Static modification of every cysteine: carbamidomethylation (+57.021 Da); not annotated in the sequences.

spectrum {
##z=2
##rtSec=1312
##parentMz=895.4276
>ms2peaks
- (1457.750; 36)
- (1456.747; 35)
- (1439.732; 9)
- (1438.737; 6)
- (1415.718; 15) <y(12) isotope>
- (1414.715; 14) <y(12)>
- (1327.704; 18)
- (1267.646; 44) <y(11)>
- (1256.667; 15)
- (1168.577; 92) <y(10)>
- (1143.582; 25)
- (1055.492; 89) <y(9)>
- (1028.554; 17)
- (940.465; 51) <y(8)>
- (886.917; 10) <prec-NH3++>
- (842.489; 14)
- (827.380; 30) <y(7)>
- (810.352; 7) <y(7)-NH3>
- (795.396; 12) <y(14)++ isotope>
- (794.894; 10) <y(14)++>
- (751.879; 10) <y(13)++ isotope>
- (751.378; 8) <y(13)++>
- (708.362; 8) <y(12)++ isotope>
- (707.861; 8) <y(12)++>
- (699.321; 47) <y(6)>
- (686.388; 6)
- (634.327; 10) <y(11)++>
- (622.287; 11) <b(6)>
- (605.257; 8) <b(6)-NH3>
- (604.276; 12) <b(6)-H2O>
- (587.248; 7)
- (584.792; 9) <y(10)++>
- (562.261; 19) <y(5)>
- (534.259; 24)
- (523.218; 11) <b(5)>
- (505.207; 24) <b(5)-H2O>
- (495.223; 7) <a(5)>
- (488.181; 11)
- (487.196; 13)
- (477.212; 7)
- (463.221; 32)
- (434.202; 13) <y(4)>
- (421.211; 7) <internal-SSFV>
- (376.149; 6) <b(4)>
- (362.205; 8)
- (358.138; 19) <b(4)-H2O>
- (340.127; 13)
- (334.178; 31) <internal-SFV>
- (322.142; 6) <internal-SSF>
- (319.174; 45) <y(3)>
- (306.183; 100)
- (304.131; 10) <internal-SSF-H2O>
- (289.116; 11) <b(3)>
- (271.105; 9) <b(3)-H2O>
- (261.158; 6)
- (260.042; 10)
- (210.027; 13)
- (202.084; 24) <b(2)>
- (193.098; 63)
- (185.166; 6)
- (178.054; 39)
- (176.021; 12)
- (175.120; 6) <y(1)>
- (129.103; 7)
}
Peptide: SNSSFVIDLQHQDGSR [99%]
Theoretical neutral mass: 1788.8391 Da
Mass error: +0.9 ppm
Matched intensity: 58%
Cleavages seen: 13 of 15
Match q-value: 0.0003
Protein: S-layer protein (KsCSTR_09970, A0A6G7GLF5)
Position in protein: 567-582

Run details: The sample material stems from Candidatus Kuenenia stuttgartensis. Sample details: run type: fraction series; strain: CSTR1; material: cell extract; extract: size exclusion fraction F3 (0.5 mL); fraction: F3. Protease: trypsin. Recorded with HCD fragmentation (instrument: Orbitrap Fusion).